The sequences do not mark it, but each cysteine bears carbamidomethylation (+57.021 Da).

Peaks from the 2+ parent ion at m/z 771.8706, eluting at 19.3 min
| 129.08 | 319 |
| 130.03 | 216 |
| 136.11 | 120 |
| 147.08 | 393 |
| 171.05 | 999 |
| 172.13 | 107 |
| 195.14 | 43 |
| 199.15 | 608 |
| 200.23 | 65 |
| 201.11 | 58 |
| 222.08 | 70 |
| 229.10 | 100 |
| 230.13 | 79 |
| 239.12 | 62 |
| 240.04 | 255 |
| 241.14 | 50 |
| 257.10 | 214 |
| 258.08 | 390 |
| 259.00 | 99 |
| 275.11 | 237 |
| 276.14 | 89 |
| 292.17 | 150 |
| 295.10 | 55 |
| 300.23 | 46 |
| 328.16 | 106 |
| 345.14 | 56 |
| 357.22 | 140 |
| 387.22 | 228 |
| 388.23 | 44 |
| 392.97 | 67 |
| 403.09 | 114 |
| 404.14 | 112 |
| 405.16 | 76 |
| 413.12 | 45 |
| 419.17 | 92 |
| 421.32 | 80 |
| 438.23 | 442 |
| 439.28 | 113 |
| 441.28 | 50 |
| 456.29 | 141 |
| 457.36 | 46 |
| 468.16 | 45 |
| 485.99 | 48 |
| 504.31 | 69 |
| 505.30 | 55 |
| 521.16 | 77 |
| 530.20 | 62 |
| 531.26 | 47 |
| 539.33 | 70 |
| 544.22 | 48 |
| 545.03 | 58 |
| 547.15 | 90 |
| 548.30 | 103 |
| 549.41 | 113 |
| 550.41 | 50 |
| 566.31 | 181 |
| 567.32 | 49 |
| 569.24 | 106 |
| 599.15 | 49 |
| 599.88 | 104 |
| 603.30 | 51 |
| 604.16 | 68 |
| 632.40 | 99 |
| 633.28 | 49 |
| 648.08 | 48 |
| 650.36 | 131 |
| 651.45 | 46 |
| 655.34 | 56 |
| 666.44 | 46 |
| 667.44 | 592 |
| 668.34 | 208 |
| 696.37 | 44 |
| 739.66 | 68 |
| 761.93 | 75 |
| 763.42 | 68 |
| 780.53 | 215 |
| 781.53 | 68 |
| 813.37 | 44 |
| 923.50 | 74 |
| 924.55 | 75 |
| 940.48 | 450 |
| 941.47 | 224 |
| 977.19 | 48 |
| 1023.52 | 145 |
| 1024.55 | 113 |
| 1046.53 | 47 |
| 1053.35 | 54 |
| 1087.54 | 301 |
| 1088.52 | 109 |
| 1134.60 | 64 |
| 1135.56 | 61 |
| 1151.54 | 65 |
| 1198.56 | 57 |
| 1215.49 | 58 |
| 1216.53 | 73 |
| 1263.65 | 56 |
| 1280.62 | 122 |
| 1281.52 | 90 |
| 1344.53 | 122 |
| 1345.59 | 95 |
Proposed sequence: VVEQM[+15.9949]CITQYQK (very high, 99%)
Modifications: oxidation on M5
Molecular formula: C65H107N17O22S2
Calculated mass: 1541.7218 Da
Intensity explained: 54%
Bond coverage: 10 of 11
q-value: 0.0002
Order taken from the database: none
Fragment ions: 147.08 -> y1 | 275.11 -> y2 | 438.23 -> y3 | 566.31 -> y4 | 667.44 -> y5 | 780.53 -> y6 | 940.48 -> y7 | 1087.54 -> y8 | 544.22 -> y8²⁺ | 1215.49 -> y9 | 1344.53 -> y10 | 199.15 -> b2 | 328.16 -> b3 | 456.29 -> b4 | 603.30 -> b5 | 129.08 -> y1-H2O | 257.10 -> y2-H2O | 421.32 -> y3-NH3 | 548.30 -> y4-H2O | 650.36 -> y5-NH3 | 923.50 -> y7-NH3 | 1198.56 -> y9-NH3 | 171.05 -> a2 | 300.23 -> a3 | 136.11 -> Imm-Y | 457.36 -> b4+i | 567.32 -> y4+i | 651.45 -> y5-NH3+i | 668.34 -> y5+i | 781.53 -> y6+i | 941.47 -> y7+i | 1345.59 -> y10+i

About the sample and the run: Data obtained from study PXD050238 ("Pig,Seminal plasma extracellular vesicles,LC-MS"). Species of origin: Sus scrofa domesticus. The sample: strain: Yorkshire; material: seminal plasma extracellular vesicles; extract: ultracentrifugation-isolated vesicles, urea lysis, FASP trypsin digest. enzyme=trypsin. The spectra come from Orbitrap Fusion, and fragmentation was by HCD. Low-resolution MS/MS; allow 0.5 m/z on fragment masses.